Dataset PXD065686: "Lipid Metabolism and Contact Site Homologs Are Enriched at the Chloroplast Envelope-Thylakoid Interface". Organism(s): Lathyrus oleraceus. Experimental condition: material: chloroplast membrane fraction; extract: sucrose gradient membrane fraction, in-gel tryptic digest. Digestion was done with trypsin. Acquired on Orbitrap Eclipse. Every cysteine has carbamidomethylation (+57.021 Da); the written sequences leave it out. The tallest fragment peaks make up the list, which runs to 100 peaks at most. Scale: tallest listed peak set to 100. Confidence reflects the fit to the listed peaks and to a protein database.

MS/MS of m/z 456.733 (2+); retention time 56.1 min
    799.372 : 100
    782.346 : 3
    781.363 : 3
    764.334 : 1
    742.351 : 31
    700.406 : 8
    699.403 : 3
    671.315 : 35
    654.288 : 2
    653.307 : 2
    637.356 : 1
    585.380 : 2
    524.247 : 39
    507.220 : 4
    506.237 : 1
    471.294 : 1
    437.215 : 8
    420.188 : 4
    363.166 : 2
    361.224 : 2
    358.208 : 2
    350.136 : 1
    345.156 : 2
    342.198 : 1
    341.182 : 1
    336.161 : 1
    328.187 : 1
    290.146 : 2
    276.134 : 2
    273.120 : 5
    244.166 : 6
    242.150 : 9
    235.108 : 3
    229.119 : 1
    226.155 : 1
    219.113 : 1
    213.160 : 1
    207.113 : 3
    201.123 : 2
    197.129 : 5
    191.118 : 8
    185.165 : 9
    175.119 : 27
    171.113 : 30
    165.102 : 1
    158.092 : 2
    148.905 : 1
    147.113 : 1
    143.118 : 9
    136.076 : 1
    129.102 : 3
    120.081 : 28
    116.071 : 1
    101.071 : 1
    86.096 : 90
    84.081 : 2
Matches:
1. IGAFSFDR - firm, 99%
Modified residues: none
Theoretical neutral mass: 911.4501 Da
Intensity explained: 88%
Bond coverage: 7 of 7
Species: Pisum sativum
Residues whose order the peaks leave open: none
Peak identities:
175.119	y1
290.146	y2
437.215	y3
524.247	y4
671.315	y5
336.161	y5++
742.351	y6
799.372	y7
171.113	b2
242.150	b3
158.092	y1-NH3
273.120	y2-NH3
420.188	y3-NH3
506.237	y4-H2O
507.220	y4-NH3
653.307	y5-H2O
654.288	y5-NH3
363.166	y6-NH3++
781.363	y7-H2O
782.346	y7-NH3
143.118	a2
191.118	AF-CO internal
207.113	FS-CO internal
219.113	AF internal
235.108	FS internal
276.134	GAF internal
350.136	SFD internal
86.096	imm. L/I
120.081	imm. F
Likely interfering peptide: LVDILNPK, 2+, precursor 456.28. Ions: y1 147.113, b2 213.160, y2 244.166, b3 328.187, y3 358.208, y4 471.294, y6 699.403